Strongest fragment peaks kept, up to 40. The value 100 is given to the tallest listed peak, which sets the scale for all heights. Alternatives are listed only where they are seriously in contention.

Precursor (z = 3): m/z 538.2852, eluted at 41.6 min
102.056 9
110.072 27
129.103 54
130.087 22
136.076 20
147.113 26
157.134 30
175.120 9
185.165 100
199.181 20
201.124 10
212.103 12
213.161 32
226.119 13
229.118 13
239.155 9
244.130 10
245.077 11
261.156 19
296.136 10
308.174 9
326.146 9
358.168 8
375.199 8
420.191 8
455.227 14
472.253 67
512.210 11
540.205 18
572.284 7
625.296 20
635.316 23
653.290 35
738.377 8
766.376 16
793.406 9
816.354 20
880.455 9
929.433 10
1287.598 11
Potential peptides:
1) VLIDETGHLYPNNK - 99%
Calculated monoisotopic mass: 1611.8257 Da; Share of listed intensity explained: 66%; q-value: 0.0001; Protein: HD-GYP domain-containing protein (HMPREF9195_01634, A0AA87TEM9)
Identified fragments: [(102.06, "imm(E)"), (110.07, "imm(H)"), (129.10, "y(1)-18"), (130.09, "y(1)-17"), (136.08, "imm(Y)"), (147.11, "y(1)"), (185.17, "a(2)"), (201.12, "internal ID-28"), (212.10, "internal PN"), (213.16, "b(2)"), (229.12, "internal ID"), (244.13, "y(2)-17"), (245.08, "internal DE"), (261.16, "y(2)"), (296.14, "internal TGH"), (308.17, "internal GHL"), (326.15, "internal PNN"), (375.20, "y(3)"), (455.23, "y(4)-17"), (472.25, "y(4)"), (635.32, "y(5)"), (1287.60, "y(11)")]

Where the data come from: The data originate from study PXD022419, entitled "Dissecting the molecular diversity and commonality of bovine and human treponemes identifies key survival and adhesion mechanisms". The sample: organism: Treponema sp. T19; material: cell pellet. Digestion of the proteins employed trypsin. These spectra were measured on Q Exactive.